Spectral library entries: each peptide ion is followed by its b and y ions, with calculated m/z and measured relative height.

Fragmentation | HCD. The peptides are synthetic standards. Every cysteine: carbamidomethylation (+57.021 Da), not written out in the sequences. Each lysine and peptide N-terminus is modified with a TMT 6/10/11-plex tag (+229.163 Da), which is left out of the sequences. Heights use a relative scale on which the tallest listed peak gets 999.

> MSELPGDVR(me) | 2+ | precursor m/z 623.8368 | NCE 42
189.135 619 y1
288.203 999 y2
361.211 180 b1
403.230 10 y3
448.243 120 b2
460.251 20 y4
557.304 140 y5
577.285 599 b3
670.388 80 y6
690.369 290 b4
799.431 10 y7
844.444 10 b6
886.463 60 y8
959.471 150 b7

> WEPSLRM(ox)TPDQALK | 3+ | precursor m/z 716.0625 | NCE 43
376.276 999 y1
416.250 440 b1
450.771 20 y6 2+
489.360 430 y2
499.785 120 b6 2+
501.295 70 y7 2+
545.292 889 b2
560.397 280 y3
642.345 40 b3
688.456 380 y4
729.377 250 b4
801.448 30 y12 2+
803.482 90 y5
842.461 160 b5
900.535 350 y6
1001.583 30 y7

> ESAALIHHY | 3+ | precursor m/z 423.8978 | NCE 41
182.081 30 y1
319.140 599 y2
359.213 470 b1
446.245 999 b2
456.199 110 y3
517.282 979 b3
569.283 20 y4
588.319 519 b4
682.367 10 y5
701.403 90 b5
814.487 20 b6

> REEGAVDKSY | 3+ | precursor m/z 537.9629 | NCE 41
182.081 230 y1
193.639 100 b1 2+
258.161 120 b2 2+
269.113 180 y2
322.682 300 b3 2+
351.193 190 b4 2+
386.271 60 b1
386.711 260 b5 2+
436.245 120 b6 2+
493.759 999 b7 2+
515.314 20 b2
626.371 350 y3
644.357 30 b3
672.388 30 b8 2+
701.378 40 b4
715.904 10 b9 2+
741.398 260 y4
772.415 90 b5
840.466 70 y5
871.484 30 b6
911.504 20 y6
968.525 50 y7
986.510 120 b7
1097.568 10 y8

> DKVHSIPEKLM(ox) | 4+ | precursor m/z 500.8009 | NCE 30
166.053 180 y1
279.137 110 y2
313.532 210 b4 3+
342.543 500 b5 3+
345.197 60 b1
351.731 20 b2 2+
380.238 80 b6 3+
401.265 180 b3 2+
431.749 939 y5 2+
455.603 20 b8 3+
469.795 340 b4 2+
488.291 20 y6 2+
513.311 999 b5 2+
569.853 519 b6 2+
574.689 270 b9 3+
612.383 130 b10 3+
618.379 10 b7 2+
636.395 50 y3
682.901 10 b8 2+
765.438 30 y4
862.491 180 y5

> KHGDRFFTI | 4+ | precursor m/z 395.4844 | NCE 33
132.102 380 y1
233.150 80 y2
242.167 120 b2 3+
294.218 220 b1 2+
299.517 40 b4 3+
351.550 999 b5 3+
362.747 140 b2 2+
400.573 420 b6 3+
448.771 260 b4 2+
449.596 859 b7 3+
483.279 559 b8 3+
526.822 40 b5 2+
600.356 40 b6 2+
673.890 40 b7 2+

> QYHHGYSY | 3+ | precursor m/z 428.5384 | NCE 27
182.081 889 y1
269.113 280 y2
358.229 50 b1
398.209 290 b4 2+
426.719 999 b5 2+
508.251 509 b6 2+
521.292 160 b2
551.767 420 b7 2+
658.351 809 b3

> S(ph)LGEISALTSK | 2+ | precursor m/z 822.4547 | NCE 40
376.276 999 y1
397.169 230 b1
463.308 500 y2
564.355 529 y3
567.274 70 b3
677.440 280 y4
696.317 90 b4
748.477 210 y5
835.509 420 y6
948.593 150 y7
1134.657 120 y9

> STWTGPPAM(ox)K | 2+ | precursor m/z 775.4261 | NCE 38
317.202 651 b1
376.276 732 y1
394.731 128 y5 2+
418.250 964 b2
523.311 93 y2
594.348 46 y3
604.329 813 b3
617.329 23 y9 2+
691.401 105 y4
705.377 918 b4
762.398 999 b5
788.454 256 y5
845.475 244 y6
859.451 116 b6
946.523 105 y7
1027.541 209 b8
1132.602 46 y8
1233.650 46 y9

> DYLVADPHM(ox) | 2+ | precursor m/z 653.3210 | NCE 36
303.112 440 y2
345.197 280 b1
400.165 719 y3
508.260 310 b2
570.798 20 b8 2+
621.345 519 b3
720.413 330 b4
791.450 160 b5
906.477 999 b6
1003.530 20 b7